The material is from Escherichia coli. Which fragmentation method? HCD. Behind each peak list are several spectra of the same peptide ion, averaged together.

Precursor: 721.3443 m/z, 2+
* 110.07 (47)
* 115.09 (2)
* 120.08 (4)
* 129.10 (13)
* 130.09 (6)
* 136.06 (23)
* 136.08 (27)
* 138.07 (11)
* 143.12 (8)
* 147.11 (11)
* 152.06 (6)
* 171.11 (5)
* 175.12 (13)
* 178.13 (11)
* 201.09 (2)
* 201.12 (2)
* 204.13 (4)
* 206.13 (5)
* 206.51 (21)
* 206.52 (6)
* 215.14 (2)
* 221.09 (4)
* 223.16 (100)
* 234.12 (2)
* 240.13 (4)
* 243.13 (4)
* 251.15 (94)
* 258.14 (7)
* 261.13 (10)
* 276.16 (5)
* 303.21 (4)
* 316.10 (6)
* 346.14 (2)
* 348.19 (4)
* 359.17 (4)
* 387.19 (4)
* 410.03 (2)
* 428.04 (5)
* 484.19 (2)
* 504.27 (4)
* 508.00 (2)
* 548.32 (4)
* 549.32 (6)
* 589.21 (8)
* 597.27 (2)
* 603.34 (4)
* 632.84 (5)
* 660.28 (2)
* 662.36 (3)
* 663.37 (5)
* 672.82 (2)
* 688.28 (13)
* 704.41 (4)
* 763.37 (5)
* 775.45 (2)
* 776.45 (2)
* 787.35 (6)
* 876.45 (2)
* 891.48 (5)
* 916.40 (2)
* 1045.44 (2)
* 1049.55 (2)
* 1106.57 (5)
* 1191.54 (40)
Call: HLPCDIC[Carbamidomethyl]VVEEK (0.99)
Modifications: carbamidomethylation on C7 | Molecular formula: C61H100N16O20S2 | Cleavages seen: 7 of 11 | Protein's organism: Escherichia coli | Stretches of unproven order: H1-L2, P3-D5, V9-E10
Assignments:
* 147.11 = y1 +K
* 276.16 = y2 +E
* 504.27 = y4 +VE
* 603.34 = y5 +V
* 763.37 = y6 +C[Carbamidomethyl]
* 876.45 = y7 +I
* 1191.54 = y10 +PCD
* 251.15 = b2 +HL
* 129.10 = y1-H2O
* 130.09 = y1-NH3
* 258.14 = y2-H2O
* 387.19 = y3-H2O
* 223.16 = a2
* 316.10 = int PCD
* 359.17 = int C[Carbamidomethyl]VV
* 589.21 = int PCDIC[Carbamidomethyl]
* 688.28 = int PCDIC[Carbamidomethyl]V
* 110.07 = H immonium